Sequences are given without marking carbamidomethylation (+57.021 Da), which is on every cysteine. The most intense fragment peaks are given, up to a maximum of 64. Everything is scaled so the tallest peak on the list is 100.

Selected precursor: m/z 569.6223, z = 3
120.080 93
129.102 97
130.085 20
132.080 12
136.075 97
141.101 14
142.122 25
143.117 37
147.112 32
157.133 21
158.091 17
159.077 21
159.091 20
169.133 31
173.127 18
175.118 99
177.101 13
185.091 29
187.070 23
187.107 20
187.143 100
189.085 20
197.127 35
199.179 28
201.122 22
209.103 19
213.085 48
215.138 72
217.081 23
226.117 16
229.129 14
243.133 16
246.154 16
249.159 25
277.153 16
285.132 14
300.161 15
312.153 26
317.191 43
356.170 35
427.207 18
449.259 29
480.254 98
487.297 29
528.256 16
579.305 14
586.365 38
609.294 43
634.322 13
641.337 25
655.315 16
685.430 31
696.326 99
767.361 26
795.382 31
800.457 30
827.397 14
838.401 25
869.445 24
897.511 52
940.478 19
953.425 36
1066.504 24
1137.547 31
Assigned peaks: 120.080 (imm(F)), 136.075 (imm(Y)), 158.091 (y1-NH3), 159.077 (internal AS), 175.118 (y1), 187.070 (internal DA), 187.143 (a2), 189.085 (internal SE-CO), 197.127 (b2-H2O), 209.103 (internal HA), 215.138 (b2), 217.081 (internal SE), 229.129 (y2-NH3), 246.154 (y2), 285.132 (internal FH), 300.161 (y3-NH3), 317.191 (y3), 356.170 (internal AFH), 427.207 (internal AFHA), 480.254 (y4), 609.294 (y5), 641.337 (b6), 696.326 (y6), 767.361 (y7), 838.401 (y8), 869.445 (b8), 940.478 (b9), 953.425 (y9), 1066.504 (y10), 1137.547 (y11)
Best hit: LTAFHAIDAASEYAAR
Posterior probability: 99%
Mods: none; Chemical formula: C76H115N21O24; Calculated mass: 1705.8424 Da; Intensity explained: 58%; Cleavages seen: 12 of 15; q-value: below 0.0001; Organism: Phaeodactylum tricornutum; Observed mass: 1705.845 Da; Order taken from the database: L1-T2, A3-H5
Likely co-fragmented peptide: LEPDVVAQLR, 2+, precursor 570.32. Ions: 243.133 (b2), 487.297 (y4), 586.365 (y5), 685.430 (y6), 800.457 (y7), 897.511 (y8)

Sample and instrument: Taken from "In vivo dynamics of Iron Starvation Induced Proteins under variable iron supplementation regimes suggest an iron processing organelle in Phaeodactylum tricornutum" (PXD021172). Material from Phaeodactylum tricornutum was analysed. Conditions of this sample: material: cells. The protein sample was treated with trypsin for digestion. Note that the instrument was Q Exactive Plus.